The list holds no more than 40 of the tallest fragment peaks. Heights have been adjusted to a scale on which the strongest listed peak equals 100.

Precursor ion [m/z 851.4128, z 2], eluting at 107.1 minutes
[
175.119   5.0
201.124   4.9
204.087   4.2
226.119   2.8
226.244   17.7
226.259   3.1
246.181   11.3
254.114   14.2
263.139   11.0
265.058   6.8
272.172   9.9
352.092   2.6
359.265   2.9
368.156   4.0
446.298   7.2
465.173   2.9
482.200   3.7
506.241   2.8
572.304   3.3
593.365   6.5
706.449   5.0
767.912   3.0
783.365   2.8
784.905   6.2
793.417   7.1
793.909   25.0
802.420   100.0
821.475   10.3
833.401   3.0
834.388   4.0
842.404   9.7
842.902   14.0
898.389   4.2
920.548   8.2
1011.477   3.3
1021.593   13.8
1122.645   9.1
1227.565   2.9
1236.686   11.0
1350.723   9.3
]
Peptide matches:
  S(+79.97)PSNNTTVDIFSIVK (confidence 99%)
Mods: phosphorylation on S1
Calculated mass: 1700.8022 Da
Cleavages seen: 13 of 14
Observed mass: 1700.811 Da
Assignments: internal-TV 201.124 | y2 246.181 | b3-H3PO4 254.114 | b2 265.058 | b3 352.092 | y3 359.265 | b4-H3PO4 368.156 | y4 446.298 | b5-H3PO4 482.200 | y5 593.365 | y6 706.449 | y14^2 767.912 | b8-H3PO4 783.365 | prec-H3PO4^2 802.420 | y7 821.475 | prec-H2O^2 842.404 | prec-NH3^2 842.902 | b9-H3PO4 898.389 | y8 920.548 | b10-H3PO4 1011.477 | y9 1021.593 | y10 1122.645 | y11 1236.686 | y12 1350.723

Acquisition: This sample is of Arabidopsis thaliana origin. Protein digestion was performed with trypsin. For these measurements the instrument was Q Exactive and fragmentation was done by HCD.